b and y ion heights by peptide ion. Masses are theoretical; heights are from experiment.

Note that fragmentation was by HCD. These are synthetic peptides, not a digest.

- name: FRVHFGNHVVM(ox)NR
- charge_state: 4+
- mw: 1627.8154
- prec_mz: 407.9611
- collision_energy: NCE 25
Product m/z Relative    ion
===================================
175.1190    9           y1
268.1365    4           y4^2
270.6557    16          b4^2
289.1619    6           y2
304.1768    4           b2
317.6707    7           y5^2
332.5035    23          b8^3
344.1899    4           b5^2
363.8468    5           y9^3
365.5263    16          b9^3
372.7007    2           b6^2
386.2001    6           y6^2
398.5491    3           b10^3
403.2452    2           b3
409.5331    1           y10^3
429.7221    16          b7^2
436.1973    30          y3
443.2216    4           y7^2
447.5609    1           b11^3
471.7323    16          y8^2
494.5896    1           y12^3
498.2516    100         b8^2
535.2657    61          y4
540.3041    21          b4
545.2665    27          y9^2
547.7858    8           b9^2
597.3199    2           b10^2
634.3341    10          y5
687.3726    2           b5
858.4370    13          b7
$$$$

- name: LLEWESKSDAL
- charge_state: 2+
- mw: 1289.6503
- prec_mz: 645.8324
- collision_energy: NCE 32
Product m/z Relative    ion
===================================
132.1019    62          y1
203.1390    19          y2
227.1754    100         b2
356.2180    25          b3
533.2930    30          y5
589.2904    28          y10^2
620.3250    49          y6
749.3676    47          y7
935.4469    62          y8
1064.4895   64          y9
1159.5630   17          b10
$$$$

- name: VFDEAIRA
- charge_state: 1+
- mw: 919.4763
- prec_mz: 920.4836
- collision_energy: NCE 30
Product m/z Relative    ion
===================================
246.1561    7           y2
359.2401    5           y3
362.1711    8           b3
430.2773    29          y4
491.2137    8           b4
559.3198    100         y5
562.2507    18          b5
674.3468    9           y6
675.3348    6           b6
831.4359    21          b7
$$$$

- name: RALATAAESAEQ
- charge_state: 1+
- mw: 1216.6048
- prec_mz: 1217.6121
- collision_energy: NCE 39
Product m/z Relative    ion
===================================
147.0764    37          y1
228.1455    42          b2
276.1190    16          y2
341.2296    29          b3
412.2667    34          b4
434.1881    11          y4
513.3143    26          b5
584.3515    29          b6
655.3886    34          b7
784.4312    100         b8
871.4632    26          b9
942.5003    24          b10
1071.5430   97          b11
$$$$

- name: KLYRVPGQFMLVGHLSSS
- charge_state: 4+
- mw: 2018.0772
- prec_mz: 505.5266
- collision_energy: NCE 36
Product m/z Relative    ion
===================================
106.0499    51          y1
193.0819    11          y2
242.1863    5           b2
330.7132    2           b5^2
343.6770    4           y7^2
379.2396    12          b6^2
393.1980    2           y4
400.2191    2           y8^2
407.7503    8           b7^2
471.7796    75          b8^2
497.2831    3           b13^3
530.2569    6           y5
542.9694    10          b14^3
545.3138    100         b9^2
580.6641    1           b15^3
587.2784    20          y6
609.6748    2           b16^3
610.8340    31          b10^2
660.4191    3           b5
667.3761    12          b11^2
686.3468    21          y7
716.9103    2           b12^2
745.4210    6           b13^2
799.4308    13          y8
813.9505    2           b14^2
942.5519    11          b8
1089.6204   4           b9
$$$$

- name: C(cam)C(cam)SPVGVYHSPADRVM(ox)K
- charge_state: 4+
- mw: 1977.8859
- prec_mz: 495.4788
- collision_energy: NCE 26
Product m/z Relative    ion
===================================
147.1128    11          y1
275.1625    10          y4^2
321.0686    33          b2
352.8467    19          y9^3
407.2011    38          y10^3
408.1006    24          b3
416.7209    15          y7^2
440.2239    12          y11^3
459.2311    35          y12^3
460.2369    45          y8^2
492.2539    18          y13^3
505.1534    19          b4
524.6048    75          y14^3
528.7664    61          y9^2
530.7206    9           b9^2
553.6155    85          y15^3
606.9590    9           y16^3
610.2980    58          y10^2
611.6008    10          b16^3
659.8323    13          y11^2
661.2432    28          b6
688.3430    100         y12^2
735.3818    5           y6
737.8772    29          y13^2
760.3116    20          b7
786.4036    26          y14^2
832.4346    27          y7
919.4666    17          y8
923.3750    5           b8
$$$$

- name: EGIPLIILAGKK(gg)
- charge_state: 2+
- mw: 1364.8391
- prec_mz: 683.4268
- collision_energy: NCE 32
Product m/z Relative    ion
===================================
187.0713    30          b2
261.1557    19          y1
300.1554    12          b3
389.2507    13          y2
397.2082    7           b4
428.7844    1           y7^2
446.2722    58          y3
510.2922    15          b5
517.3093    66          y4
533.8528    49          y9^2
590.3948    1           y10^2
623.3763    12          b6
630.3933    82          y5
736.4603    5           b7
743.4774    100         y6
849.5444    2           b8
856.5615    67          y7
969.6455    18          y8
1066.6982   85          y9
$$$$

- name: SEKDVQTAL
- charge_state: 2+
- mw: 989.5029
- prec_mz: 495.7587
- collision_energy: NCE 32
Product m/z Relative    ion
===================================
132.1019    100         y1
203.1390    65          y2
217.0819    37          b2
280.1397    2           b5^2
304.1867    9           y3
344.1690    25          b6^2
345.1768    11          b3
394.6929    26          b7^2
430.2114    3           b8^2
432.2453    2           y4
460.2038    46          b4
559.2722    61          b5
687.3308    55          b6
774.4356    12          y7
788.3785    33          b7
859.4156    14          b8
$$$$

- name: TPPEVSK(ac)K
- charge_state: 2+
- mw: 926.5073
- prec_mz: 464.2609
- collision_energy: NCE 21
Product m/z Relative    ion
===================================
147.1128    6           y1
199.1077    46          b2
365.2107    50          y6^2
404.2504    3           y3
413.7371    64          y7^2
503.3188    4           y4
524.2715    1           b5
632.3614    4           y5
729.4141    100         y6
826.4669    1           y7
$$$$

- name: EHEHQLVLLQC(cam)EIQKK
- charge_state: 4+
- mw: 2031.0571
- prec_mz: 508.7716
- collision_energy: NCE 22
Product m/z Relative    ion
===================================
267.1088    29          b2
331.1381    29          b5^2
387.6801    29          b6^2
437.2143    29          b7^2
493.7563    29          b8^2
500.6253    14          y12^3
516.3504    14          y4
523.7868    29          y8^2
533.2103    14          b4
550.2984    29          b9^2
580.3288    86          y9^2
589.3258    43          y14^3
629.8630    100         y10^2
686.4050    43          y11^2
805.4236    29          y6
$$$$

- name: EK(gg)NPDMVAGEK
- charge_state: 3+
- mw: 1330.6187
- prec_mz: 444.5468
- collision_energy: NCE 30
Product m/z Relative    ion
===================================
147.1128    21          y1
202.6106    1           y4^2
252.1448    3           y5^2
276.1554    7           y2
333.1768    32          y3
349.6588    3           b5^2
372.1878    10          b2
404.2140    100         y4
423.7049    10          y8^2
486.2307    32          b3
503.2824    48          y5
634.3229    40          y6
698.3104    16          b5
749.3498    9           y7
829.3509    11          b6
846.4026    5           y8
$$$$

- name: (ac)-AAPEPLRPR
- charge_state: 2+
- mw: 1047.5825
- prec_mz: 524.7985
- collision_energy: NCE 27
Product m/z Relative    ion
===================================
175.1190    5           y1
185.0921    5           b2
272.1717    14          y2
282.1448    3           b3
319.7085    63          y5^2
411.1874    1           b4
428.2728    2           y3
432.7561    100         y7^2
468.2747    31          y8^2
638.4097    15          y5
767.4523    2           y6
777.4254    8           b7
864.5050    11          y7
874.4781    2           b8
$$$$

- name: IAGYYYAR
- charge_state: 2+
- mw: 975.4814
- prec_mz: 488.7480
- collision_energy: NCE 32
Product m/z Relative    ion
===================================
175.1190    60          y1
185.1284    48          b2
242.1499    20          b3
246.1561    59          y2
409.2194    10          y3
572.2827    31          y4
735.3461    25          y5
792.3675    100         y6
863.4046    79          y7
$$$$

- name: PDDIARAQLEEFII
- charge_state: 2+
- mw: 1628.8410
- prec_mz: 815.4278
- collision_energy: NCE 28
Product m/z Relative    ion
===================================
132.1019    2           y1
213.0870    3           b2
245.1860    13          y2
328.1139    7           b3
392.2544    2           y3
434.2196    2           b8^2
441.1980    3           b4
490.7616    4           b9^2
512.2351    1           b5
555.2829    17          b10^2
619.8042    100         b11^2
668.3362    4           b6
693.3384    71          b12^2
739.3734    3           b7
749.8804    7           b13^2
867.4319    10          b8
980.5160    10          b9
1109.5586   11          b10
1189.6576   2           y10
1238.6012   28          b11
1385.6696   31          b12
1498.7537   2           b13
$$$$